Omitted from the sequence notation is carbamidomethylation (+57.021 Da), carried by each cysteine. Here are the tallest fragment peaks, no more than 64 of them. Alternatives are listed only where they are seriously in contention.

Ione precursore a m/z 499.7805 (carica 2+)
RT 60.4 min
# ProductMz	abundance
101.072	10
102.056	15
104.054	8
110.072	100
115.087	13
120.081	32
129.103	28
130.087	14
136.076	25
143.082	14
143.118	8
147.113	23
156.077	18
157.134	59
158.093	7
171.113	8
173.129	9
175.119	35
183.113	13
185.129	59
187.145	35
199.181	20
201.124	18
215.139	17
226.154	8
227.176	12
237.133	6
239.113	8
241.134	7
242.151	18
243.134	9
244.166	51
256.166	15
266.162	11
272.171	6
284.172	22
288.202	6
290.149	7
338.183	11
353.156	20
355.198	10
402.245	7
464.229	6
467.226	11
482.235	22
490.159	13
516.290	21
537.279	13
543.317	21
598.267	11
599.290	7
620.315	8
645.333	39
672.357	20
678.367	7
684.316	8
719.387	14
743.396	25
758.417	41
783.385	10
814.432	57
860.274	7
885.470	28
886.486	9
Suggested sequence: LAAAEGLEPK
How sure: very high
Elemental formula: C44H75N11O15
Calculated monoisotopic mass: 997.5444 Da
Error: +2.0 ppm
Share of listed intensity explained: 36%
Cleavages seen: 7 of 9
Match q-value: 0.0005
Observed mass: 997.546 Da
Matched peaks: 102.056 -> imm(E), 129.103 -> y1-H2O+, 130.087 -> y1-NH3+, 147.113 -> y1+, 157.134 -> a2+, 185.129 -> b2+, 226.154 -> y2-H2O+, 244.166 -> y2+, 256.166 -> b3+, 355.198 -> y3-H2O+, 543.317 -> y5+, 672.357 -> y6+, 743.396 -> y7+, 814.432 -> y8+, 885.470 -> y9+

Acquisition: Species sampled: Homo sapiens. Left ventricular myocardial biopsies from patients with aortic valve stenosis, mitral valve regurgitation and healthy donor hearts were profiled by label-free proteomics to find disease- and sex-specific protein changes. Individual samples were measured on an Orbitrap Fusion, and a pooled reference peptide mix from all groups was measured on a Q Exactive HF-X. Proteins were proteolysed with trypsin. Peptide fragmentation: HCD.